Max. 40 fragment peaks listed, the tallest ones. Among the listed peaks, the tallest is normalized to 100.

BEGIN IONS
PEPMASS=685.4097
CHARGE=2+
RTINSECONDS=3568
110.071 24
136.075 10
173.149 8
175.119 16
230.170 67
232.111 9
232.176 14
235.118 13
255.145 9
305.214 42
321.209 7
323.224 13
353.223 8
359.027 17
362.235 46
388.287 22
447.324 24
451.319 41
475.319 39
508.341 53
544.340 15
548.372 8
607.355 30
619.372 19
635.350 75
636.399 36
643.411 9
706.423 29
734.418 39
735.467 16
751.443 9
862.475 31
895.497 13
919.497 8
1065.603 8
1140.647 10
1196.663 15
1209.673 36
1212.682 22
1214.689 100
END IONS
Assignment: [TMTpro]-GLC[Carbamidomethyl]VQGK[TMTpro] 0.99
Elemental formula: C47[13C]14H106N12[15N]4O16S
Calculated mass: 1368.8045 Da
Error: +0.3 ppm
From protein: Tenascin (Tnc, Q80YX1)
Protein positions: 447-453
Identified fragments: b3 635.350 | y2 508.341 | b1 362.235 | tag ion 305.214 | y1 451.319 | b2 475.319 | b4 734.418 | y3 636.399 | b5 862.475 | a3 607.355 | a4 706.423 | a2 447.324 | y3-17 619.372 | y4 735.467 | y5 895.497 | b6 919.497

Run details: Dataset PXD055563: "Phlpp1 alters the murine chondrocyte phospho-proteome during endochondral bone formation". The sample comes from Mus musculus. Sample conditions: material: chondrocytes; extract: total protein (unenriched); fraction: 01. Proteins were proteolysed with trypsin. MS/MS acquired on Orbitrap Fusion Lumos.